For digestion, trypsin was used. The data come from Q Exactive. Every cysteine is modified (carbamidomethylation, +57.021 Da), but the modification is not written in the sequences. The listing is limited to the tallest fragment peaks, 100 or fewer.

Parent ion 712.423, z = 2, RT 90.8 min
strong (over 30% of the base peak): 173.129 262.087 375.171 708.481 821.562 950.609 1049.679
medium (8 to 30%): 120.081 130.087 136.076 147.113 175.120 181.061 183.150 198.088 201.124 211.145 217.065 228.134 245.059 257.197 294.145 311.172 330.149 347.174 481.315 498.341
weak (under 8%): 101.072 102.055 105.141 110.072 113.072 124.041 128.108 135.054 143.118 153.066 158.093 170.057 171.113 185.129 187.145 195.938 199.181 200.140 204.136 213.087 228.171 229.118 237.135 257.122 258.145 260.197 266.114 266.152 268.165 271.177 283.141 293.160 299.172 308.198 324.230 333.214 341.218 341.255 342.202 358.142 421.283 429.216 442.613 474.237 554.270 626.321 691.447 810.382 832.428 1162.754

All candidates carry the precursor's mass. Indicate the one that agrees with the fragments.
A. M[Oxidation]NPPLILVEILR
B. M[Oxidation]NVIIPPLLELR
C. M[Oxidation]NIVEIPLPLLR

Final answer: C, M[Oxidation]NIVEIPLPLLR.

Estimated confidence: 99%
Identified fragments:
| m/z | ion |
|---|---|
| 175.120 | y1 |
| 498.341 | y4 |
| 708.481 | y6 |
| 821.562 | y7 |
| 950.609 | y8 |
| 1049.679 | y9 |
| 1162.754 | y10 |
| 262.087 | b2 |
| 375.171 | b3 |
| 474.237 | b4 |
| 158.093 | y1-NH3 |
| 271.177 | y2-NH3 |
| 481.315 | y4-NH3 |
| 691.447 | y6-NH3 |
| 198.088 | b2-CH4SO |
| 245.059 | b2-NH3 |
| 311.172 | b3-CH4SO |
| 358.142 | b3-NH3 |
| 347.174 | a3 |
| 183.150 | internal-IP-CO |
| 200.140 | internal-NI-CO |
| 201.124 | internal-VE-CO |
| 211.145 | internal-IP |
| 228.134 | internal-NI |
| 229.118 | internal-VE |
| 308.198 | internal-PLP |
| 324.230 | internal-IPL |
| 342.202 | internal-IVE |
| 421.283 | internal-IPLP |
| 102.055 | immonium E |